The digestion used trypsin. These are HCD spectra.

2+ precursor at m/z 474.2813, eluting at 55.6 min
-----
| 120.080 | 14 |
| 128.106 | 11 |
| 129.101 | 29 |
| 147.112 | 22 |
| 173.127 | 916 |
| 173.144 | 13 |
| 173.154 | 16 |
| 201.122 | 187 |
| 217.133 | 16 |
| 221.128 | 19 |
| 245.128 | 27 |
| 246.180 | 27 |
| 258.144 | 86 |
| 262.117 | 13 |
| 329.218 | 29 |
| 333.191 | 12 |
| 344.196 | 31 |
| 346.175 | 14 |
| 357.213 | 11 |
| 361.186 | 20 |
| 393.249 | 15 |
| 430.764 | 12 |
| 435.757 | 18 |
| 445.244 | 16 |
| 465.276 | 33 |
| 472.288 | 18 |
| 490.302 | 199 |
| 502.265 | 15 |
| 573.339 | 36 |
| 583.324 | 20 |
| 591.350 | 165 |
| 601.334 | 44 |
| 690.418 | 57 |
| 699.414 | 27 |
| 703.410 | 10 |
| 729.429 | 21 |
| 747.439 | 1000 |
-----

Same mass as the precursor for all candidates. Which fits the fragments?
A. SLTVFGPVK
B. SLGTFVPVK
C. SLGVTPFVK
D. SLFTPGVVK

Chosen: C (SLGVTPFVK).

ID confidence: almost certain, 99%
Marked peaks: 120.080 Imm-F; 129.101 y1-H2O; 147.112 y1; 173.127 a2; 201.122 b2; 217.133 int PF-CO; 245.128 int PF; 246.180 y2; 258.144 b3; 329.218 a4; 344.196 int PFV; 346.175 int TPF; 357.213 b4; 393.249 y3; 430.764 y8 2+; 445.244 int VTPF; 465.276 prec-H2O 2+; 472.288 y4-H2O; 490.302 y4; 573.339 y5-H2O; 591.350 y5; 690.418 y6; 729.429 y7-H2O; 747.439 y7